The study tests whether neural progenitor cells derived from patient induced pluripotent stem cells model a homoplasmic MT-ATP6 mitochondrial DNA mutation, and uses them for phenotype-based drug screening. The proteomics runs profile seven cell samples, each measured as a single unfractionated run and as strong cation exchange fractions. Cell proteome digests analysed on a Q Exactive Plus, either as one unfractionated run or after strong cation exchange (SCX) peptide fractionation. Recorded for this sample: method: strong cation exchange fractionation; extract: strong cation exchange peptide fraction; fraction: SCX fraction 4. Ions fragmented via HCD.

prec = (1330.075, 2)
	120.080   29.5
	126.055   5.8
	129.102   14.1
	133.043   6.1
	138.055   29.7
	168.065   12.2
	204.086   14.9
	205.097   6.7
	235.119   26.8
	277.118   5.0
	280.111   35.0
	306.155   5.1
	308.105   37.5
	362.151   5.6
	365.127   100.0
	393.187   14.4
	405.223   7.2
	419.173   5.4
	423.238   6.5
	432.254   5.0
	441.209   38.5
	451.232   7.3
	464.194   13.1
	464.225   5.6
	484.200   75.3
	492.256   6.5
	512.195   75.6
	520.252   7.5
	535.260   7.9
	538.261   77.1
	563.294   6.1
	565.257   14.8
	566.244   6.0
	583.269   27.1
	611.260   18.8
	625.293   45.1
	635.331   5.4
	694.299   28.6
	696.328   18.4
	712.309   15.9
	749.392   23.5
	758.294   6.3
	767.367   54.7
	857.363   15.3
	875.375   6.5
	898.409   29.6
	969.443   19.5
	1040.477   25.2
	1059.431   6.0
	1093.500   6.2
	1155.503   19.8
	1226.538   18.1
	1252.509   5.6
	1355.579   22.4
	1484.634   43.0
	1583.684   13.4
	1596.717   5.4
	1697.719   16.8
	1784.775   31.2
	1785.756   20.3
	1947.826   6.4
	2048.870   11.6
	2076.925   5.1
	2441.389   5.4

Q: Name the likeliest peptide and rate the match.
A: C(cam)FGFVTYSNVEEADAAMAASPHAVD
Match probability: 99%

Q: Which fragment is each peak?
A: 120.080: F immonium, 133.043: a1, 205.097: internal-FG, 235.119: internal-PH, 280.111: a2, 306.155: internal-PHA, 308.105: b2, 365.127: b3, 393.187: internal-ASPH, 405.223: internal-PHAV, 441.209: y4, 451.232: internal-FGFV, 484.200: a4, 512.195: b4, 520.252: y5-18, 538.261: y5, 583.269: a5, 611.260: b5, 625.293: y6, 694.299: b6-18, 696.328: y7, 712.309: b6, 767.367: y8, 857.363: b7-18, 875.375: b7, 898.409: y9, 969.443: y10, 1040.477: y11, 1059.431: b9-17, 1155.503: y12, 1226.538: y13, 1355.579: y14, 1484.634: y15, 1583.684: y16, 1697.719: y17, 1784.775: y18, 1947.826: y19, 2048.870: y20

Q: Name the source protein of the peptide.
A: Heterogeneous nuclear ribonucleoprotein A0 (HNRNPA0, Q13151), residues 49 to 73.